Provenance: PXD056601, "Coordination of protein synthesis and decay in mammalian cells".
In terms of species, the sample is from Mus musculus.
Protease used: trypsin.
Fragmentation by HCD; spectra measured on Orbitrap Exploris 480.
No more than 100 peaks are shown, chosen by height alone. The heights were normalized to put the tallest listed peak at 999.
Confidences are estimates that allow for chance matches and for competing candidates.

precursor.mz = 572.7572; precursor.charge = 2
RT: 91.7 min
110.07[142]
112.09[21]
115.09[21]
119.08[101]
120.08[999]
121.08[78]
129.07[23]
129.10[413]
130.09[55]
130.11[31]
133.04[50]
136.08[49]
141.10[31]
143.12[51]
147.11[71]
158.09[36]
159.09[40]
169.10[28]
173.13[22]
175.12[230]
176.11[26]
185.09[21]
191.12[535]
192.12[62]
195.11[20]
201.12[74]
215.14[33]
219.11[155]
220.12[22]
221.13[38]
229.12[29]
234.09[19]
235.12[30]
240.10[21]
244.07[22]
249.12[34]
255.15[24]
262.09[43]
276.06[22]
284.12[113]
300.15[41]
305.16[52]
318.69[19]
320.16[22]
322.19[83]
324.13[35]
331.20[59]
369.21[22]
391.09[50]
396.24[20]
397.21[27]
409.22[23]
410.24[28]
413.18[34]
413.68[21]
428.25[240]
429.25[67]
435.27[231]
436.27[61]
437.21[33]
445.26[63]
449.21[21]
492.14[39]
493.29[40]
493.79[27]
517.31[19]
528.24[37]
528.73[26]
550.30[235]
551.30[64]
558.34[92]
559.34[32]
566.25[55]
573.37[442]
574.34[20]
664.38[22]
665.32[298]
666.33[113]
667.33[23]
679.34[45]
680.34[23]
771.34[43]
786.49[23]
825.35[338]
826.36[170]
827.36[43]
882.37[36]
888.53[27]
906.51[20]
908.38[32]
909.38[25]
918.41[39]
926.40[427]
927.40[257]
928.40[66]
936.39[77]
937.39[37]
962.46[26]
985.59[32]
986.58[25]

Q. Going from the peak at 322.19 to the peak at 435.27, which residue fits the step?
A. Difference 113.08, in line with leucine or isoleucine (L/I) (residue mass 113.08).

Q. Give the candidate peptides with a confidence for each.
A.
  AFTC[Carbamidomethyl]DDLFR: 0.99

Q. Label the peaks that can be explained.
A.
ion	m/z
y1	175.12
y2	322.19
y3	435.27
y4	550.30
y5	665.32
y6	825.35
y6 2+	413.18
y7	926.40
b2	219.11
b3	320.16
y1-NH3	158.09
y2-NH3	305.16
y8-H2O 2+	528.24
a2	191.12
internal-DL-CO	201.12
internal-FT-CO	221.13
internal-DL	229.12
internal-TC[Carbamidomethyl]-CO	234.09
internal-TC[Carbamidomethyl]-H2O	244.07
internal-FT	249.12
internal-TC[Carbamidomethyl]	262.09
internal-C[Carbamidomethyl]D	276.06
internal-C[Carbamidomethyl]DD	391.09
internal-TC[Carbamidomethyl]DD	492.14
imm R-NH3	112.09
imm F	120.08
imm C(cam)	133.04
imm F 13C	121.08
a2 13C	192.12
b2 13C	220.12
y6 2+ 13C	413.68
y3 13C	436.27
y4 13C	551.30
y5 13C	666.33
y5 13C2	667.33
y6 13C	826.36
y6 13C2	827.36
y7 13C	927.40
y7 13C2	928.40
Probably co-isolated: VKLEGHELPADLPPHLIPPSK/4 at m/z 572.57, with y1 147.11, y3 331.20, y4 428.25, b6 664.38, y8 888.53, y9 985.59